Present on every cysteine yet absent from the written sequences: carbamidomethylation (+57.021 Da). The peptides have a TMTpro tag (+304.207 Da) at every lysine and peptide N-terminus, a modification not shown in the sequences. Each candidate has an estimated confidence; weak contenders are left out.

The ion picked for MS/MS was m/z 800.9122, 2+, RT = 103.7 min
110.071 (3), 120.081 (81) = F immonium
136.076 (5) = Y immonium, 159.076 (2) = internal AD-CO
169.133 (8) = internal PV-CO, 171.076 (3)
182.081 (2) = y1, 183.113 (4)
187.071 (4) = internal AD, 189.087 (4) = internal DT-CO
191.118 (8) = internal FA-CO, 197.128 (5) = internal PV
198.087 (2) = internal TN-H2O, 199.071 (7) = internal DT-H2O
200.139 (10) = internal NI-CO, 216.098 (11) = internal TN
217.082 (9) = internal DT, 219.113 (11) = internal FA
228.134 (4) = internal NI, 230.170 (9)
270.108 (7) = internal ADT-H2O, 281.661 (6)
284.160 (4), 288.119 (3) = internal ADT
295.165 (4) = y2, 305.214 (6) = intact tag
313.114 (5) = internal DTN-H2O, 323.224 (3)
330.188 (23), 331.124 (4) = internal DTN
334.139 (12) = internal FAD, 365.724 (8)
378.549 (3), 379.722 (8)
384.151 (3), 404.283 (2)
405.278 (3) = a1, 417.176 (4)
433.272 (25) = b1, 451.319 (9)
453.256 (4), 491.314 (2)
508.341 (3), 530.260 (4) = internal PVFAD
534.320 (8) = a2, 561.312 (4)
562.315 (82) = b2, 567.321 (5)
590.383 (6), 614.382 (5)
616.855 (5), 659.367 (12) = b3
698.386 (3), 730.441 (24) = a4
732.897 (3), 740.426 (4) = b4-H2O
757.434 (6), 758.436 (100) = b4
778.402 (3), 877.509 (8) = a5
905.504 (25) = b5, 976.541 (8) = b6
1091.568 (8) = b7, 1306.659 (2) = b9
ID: QEPVFADTNIY
Match confidence: high
Formula: C67[13C]7H110N14[15N]2O23 | Mass error: -0.4 ppm | Matched intensity: 79% | Cleavages seen: 9 of 10 | Specificity: one end was not made by the enzyme | Residues whose order the peaks leave open: T8-N9

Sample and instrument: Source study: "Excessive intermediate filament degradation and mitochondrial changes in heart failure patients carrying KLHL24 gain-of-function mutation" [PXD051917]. Species sampled: Homo sapiens. Proteins were digested with trypsin. Instrument: Orbitrap Exploris 480 (fragmentation by HCD).